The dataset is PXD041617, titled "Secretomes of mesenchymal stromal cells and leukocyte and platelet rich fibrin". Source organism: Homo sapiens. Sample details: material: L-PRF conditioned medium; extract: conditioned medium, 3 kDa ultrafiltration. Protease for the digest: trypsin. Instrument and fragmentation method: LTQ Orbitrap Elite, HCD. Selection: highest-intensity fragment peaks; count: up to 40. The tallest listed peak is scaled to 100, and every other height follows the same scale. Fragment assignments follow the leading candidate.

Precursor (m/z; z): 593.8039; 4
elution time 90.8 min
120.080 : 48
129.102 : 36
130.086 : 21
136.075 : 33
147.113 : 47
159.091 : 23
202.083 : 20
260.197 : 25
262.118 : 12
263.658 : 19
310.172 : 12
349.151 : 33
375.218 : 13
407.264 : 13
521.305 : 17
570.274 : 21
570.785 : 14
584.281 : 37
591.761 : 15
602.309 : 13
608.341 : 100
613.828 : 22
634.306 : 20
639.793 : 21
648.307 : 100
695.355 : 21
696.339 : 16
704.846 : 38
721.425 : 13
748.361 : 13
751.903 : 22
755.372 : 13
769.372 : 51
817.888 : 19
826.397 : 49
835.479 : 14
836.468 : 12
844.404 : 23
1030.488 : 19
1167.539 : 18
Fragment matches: 147.11 y1; 260.20 y2; 407.26 y3; 521.31 y4; 608.34 y5; 721.43 y6; 835.48 y7; 602.31 b5; 844.40 b7; 1030.49 b8; 1167.54 b9; 584.28 b9 2+; 648.31 b10 2+; 704.85 b11 2+; 769.37 b12 2+; 826.40 b13 2+; 129.10 y1-H2O; 130.09 y1-NH3; 639.79 b10-NH3 2+; 696.34 b11-NH3 2+; 817.89 b13-NH3 2+; 202.08 SN internal; 262.12 NF internal; 349.15 SNF internal; 120.08 imm. F; 159.09 imm. W
Best candidate: INRSMQNWHQLENLSNFIK - 0.99
Modifications: none
Elemental formula: C104H162N32O30S
Bond coverage: 13 of 18
Protein match: Calponin-2 (CNN2, Q99439)
Location: 75-93
Residues whose order the peaks leave open: I1-M5, Q6-N7